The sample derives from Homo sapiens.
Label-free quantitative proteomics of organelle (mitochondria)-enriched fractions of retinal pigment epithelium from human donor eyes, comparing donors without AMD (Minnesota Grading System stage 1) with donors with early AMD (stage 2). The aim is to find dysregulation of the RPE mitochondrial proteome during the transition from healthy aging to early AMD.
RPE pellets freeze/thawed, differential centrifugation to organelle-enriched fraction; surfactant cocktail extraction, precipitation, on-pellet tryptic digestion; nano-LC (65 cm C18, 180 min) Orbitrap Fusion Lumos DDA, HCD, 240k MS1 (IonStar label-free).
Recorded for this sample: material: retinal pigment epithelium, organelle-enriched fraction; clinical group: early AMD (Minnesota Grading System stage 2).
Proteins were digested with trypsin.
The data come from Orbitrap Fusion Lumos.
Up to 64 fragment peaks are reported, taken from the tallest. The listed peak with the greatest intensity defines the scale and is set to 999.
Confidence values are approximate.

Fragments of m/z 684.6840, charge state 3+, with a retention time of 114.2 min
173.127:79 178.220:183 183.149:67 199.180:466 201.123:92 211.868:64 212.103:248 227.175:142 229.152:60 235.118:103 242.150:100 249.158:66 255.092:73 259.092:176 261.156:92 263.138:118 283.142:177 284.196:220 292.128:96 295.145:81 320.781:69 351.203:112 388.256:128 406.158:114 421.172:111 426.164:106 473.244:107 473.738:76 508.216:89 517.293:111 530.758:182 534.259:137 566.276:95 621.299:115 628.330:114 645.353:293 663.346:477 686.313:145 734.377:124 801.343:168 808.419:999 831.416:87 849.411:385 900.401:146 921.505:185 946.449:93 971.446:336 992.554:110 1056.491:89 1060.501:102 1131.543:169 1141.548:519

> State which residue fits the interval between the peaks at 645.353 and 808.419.
Taking the difference yields 163.066, in agreement with tyrosine (Y), residue mass 163.063.

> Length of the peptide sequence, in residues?
18 residues.

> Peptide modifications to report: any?
No, none.

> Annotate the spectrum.
mz,ion
283.142,internal-PNA
388.256,y3
421.172,internal-YQE
473.738,b9++
508.216,b5
517.293,y4
530.758,b10++
534.259,internal-IYQE
566.276,b11++
621.299,b6
628.330,y5-NH3
645.353,y5
663.346,internal-PHSLLD
734.377,b7
808.419,y6
849.411,b8
921.505,y7
992.554,y8
1060.501,b10
1131.543,b11

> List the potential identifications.
1. ADPHSLLDPNAIYQELQK - confident, 99%

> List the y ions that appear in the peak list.
y3, y4, y5, y6, y7 and y8.

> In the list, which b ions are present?
b5, b6, b7, b8, b9, b10 and b11.

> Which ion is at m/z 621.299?
The peak at m/z 621.299 is b6: the first 6 residues (ADPHSL), charge 1+.